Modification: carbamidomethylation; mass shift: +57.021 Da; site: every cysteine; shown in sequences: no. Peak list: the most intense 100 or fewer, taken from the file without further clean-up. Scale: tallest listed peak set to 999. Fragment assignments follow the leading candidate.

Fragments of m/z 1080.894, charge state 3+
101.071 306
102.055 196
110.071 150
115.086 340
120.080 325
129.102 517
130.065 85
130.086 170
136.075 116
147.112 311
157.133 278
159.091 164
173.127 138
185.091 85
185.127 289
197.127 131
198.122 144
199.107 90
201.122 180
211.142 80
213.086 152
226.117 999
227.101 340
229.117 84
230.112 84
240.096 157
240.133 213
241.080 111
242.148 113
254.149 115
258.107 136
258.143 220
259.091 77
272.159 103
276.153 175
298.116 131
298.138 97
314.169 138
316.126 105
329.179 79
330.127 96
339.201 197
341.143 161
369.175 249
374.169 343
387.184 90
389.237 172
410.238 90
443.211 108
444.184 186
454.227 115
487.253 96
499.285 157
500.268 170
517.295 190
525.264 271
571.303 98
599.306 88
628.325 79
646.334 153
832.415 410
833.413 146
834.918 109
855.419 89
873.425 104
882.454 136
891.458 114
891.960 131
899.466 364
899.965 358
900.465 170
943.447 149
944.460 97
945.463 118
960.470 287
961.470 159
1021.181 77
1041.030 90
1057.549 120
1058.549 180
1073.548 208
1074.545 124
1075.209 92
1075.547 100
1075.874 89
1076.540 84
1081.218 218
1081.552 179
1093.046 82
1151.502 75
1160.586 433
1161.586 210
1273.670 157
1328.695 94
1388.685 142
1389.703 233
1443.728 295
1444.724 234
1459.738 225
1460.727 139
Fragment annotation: 147.112 = y1 +K, 276.153 = y2 +E, 389.237 = y3 +L, 517.295 = y4 +Q, 646.334 = y5 +E, 832.415 = y6 +W, 960.470 = y7 +Q, 1073.548 = y8 +I, 1160.586 = y9 +S, 1273.670 = y10 +L, 1388.685 = y11 +D, 1459.738 = y12 +A, 899.466 = y15 2+ +PQI, 185.127 = b2 +LA, 314.169 = b3 +E, 443.211 = b4 +E, 571.303 = b5 +K, 1057.549 = b9, 1328.695 = b12 +GTI, 1443.728 = b13 +D, 834.918 = b15 2+ +PQ, 891.458 = b16 2+ +I, 1041.030 = b19 2+ +ADL, 129.102 = y1-H2O, 130.086 = y1-NH3, 258.143 = y2-H2O, 499.285 = y4-H2O, 500.268 = y4-NH3, 628.325 = y5-H2O, 943.447 = y7-NH3, 599.306 = b11-H2O 2+, 882.454 = b16-H2O 2+, 157.133 = a2, 1075.209 = precursor-NH3 3+, 173.127 = internal LS-CO, 185.091 = internal DP-CO, 198.122 = internal PQ-CO, 199.107 = internal PE-CO, 201.122 = internal LS, 213.086 = internal DP, 226.117 = internal PQ, 227.101 = internal PE, 229.117 = internal ID, 230.112 = internal EQ-CO, 240.096 = internal EQ-H2O, 241.080 = internal EE-H2O, 242.148 = internal QI, 254.149 = internal LGT-H2O, 258.107 = internal EQ, 259.091 = internal EE, 272.159 = internal LGT, 298.116 = internal WE-H2O, 316.126 = internal WE, 329.179 = internal SIQ, 330.127 = internal AEE, 339.201 = internal PQI, 341.143 = internal DPQ, 369.175 = internal EEK-H2O, 374.169 = internal PEF, 387.184 = internal EEK, 410.238 = internal PQIA, 444.184 = internal QWE, 454.227 = internal IDPQ, 487.253 = internal PEFL, 525.264 = internal PQIAD, 101.071 = imm Q, 102.055 = imm E, 120.080 = imm F, 159.091 = imm W, 833.413 = y6 iso1, 891.960 = b16 2+ iso1, 899.965 = y15 2+ iso1, 900.465 = y15 2+ iso2, 961.470 = y7 iso1, 1074.545 = y8 iso1, 1075.547 = precursor-NH3 3+ iso1, 1075.874 = precursor-NH3 3+ iso2, 1161.586 = y9 iso1, 1444.724 = b13 iso1
Ranked matches:
1. LAEEKPEFLGTIDPQIADLSIQWEQLEK - 99%
Formula: C147H230N34O48 | Observed mass: 3239.660 Da | Order not fixed by the main ion series: L1-A2, P6-L9, G10-I12, P14-Q15

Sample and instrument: Sample origin: Brugia malayi. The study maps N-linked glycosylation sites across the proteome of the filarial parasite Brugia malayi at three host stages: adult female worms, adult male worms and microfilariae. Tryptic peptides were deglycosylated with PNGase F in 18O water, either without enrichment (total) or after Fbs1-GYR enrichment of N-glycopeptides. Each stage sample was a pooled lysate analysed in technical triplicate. Conditions of this sample: material: microfilariae; time: microfilariae; treatment: PNGase F deglycosylation in 18O water; extract: total tryptic peptides (no enrichment). Proteolysis: trypsin. Precursors were fragmented using HCD; instrument: Q Exactive.